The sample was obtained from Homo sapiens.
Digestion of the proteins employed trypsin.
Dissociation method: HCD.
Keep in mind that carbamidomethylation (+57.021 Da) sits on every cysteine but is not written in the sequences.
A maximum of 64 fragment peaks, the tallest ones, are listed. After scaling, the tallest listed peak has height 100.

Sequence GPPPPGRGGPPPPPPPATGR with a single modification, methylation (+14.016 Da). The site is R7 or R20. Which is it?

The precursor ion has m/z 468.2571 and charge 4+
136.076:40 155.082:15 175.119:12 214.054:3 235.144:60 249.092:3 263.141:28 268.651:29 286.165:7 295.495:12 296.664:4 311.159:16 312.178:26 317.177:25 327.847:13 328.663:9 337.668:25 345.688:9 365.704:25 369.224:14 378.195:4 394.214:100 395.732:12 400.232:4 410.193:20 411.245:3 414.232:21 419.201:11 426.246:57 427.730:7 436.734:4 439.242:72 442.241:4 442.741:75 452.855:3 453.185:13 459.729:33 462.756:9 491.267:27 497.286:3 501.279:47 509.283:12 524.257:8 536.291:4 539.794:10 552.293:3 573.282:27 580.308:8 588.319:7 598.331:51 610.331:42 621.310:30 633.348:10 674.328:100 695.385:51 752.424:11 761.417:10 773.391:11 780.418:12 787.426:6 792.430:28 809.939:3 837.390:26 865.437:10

It sits on R7: GPPPPGR(me)GGPPPPPPPATGR. The ions b9^2 at 394.214, b10^2 at 442.741 and y6 at 598.331 fit R7 and not R20.

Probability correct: 0.99
Labelled peaks: 175.12 [y1], 501.28 [y5], 598.33 [y6], 695.39 [y7], 792.43 [y8], 761.42 [y16^2], 809.94 [y17^2], 155.08 [b2], 365.70 [b8^2], 787.43 [b9], 394.21 [b9^2], 442.74 [b10^2], 491.27 [b11^2], 539.79 [b12^2], 588.32 [b13^2], 436.73 [y9-NH3^2], 439.24 [PGR(me)GG internal], 536.29 [PPGR(me)GG internal]
Likely co-fragmented peptide: VYTM(ox)GPPR, charge 2, m/z 468.73; its peaks: 263.14 [b2], 369.22 [y3], 426.25 [y4], 573.28 [y5], 674.33 [y6], 837.39 [y7]